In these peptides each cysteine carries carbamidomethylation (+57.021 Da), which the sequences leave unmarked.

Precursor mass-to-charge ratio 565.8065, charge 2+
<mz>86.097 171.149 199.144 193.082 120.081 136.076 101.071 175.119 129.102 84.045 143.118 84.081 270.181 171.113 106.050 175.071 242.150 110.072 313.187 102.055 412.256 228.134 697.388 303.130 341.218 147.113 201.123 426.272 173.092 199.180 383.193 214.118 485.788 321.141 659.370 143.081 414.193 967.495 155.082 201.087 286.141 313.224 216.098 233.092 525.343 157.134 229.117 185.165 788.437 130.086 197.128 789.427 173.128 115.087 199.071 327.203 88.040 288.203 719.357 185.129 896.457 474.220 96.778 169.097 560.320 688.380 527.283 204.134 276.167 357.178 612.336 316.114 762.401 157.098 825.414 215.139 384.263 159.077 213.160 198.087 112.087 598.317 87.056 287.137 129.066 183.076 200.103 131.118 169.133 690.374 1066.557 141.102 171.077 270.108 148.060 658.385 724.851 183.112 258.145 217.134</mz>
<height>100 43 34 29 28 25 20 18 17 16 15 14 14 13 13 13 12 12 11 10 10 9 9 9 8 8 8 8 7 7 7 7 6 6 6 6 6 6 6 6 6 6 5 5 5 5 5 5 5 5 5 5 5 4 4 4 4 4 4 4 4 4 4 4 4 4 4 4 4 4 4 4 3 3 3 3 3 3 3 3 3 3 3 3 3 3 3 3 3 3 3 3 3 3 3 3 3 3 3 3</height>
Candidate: VVAAALN[+0.9840]GLQSS
How sure: 0.95
Molecular formula: C48H83N13O18 | Calculated mass: 1129.5979 Da | Mass error: +0.5 ppm | Share of listed intensity explained: 48% | Bond coverage: 9 of 11 | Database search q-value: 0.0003 | Neutral mass: 1129.598 Da
Peak identities: 86.097: imm(L/I) | 171.149: a2 | 199.144: b2 | 193.082: y2 | 101.071: imm(Q) | 84.045: imm(Q-NH3) | 270.181: b3 | 106.050: y1 | 175.071: y2-H2O | 242.150: int. VAA | 313.187: int. VAAA | 412.256: b5 | 697.388: b8 | 303.130: y3-H2O | 341.218: b4 | 214.118: int. AAA | 321.141: y3 | 286.141: int. LN[+0.9840]G | 313.224: a4 | 525.343: b6 | 327.203: int. AAAL | 88.040: y1-H2O | 719.357: y7 | 474.220: y5-NH3 | 357.178: int. ALN[+0.9840]G | 384.263: a5

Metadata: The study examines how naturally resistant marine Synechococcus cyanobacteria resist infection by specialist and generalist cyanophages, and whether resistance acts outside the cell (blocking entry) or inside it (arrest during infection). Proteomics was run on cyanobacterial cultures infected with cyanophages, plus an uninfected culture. The sample: organism: Synechococcus; treatment: cyanophage infection. The digesting enzyme was trypsin. Peptides were fragmented with HCD and the spectra were recorded on Q Exactive.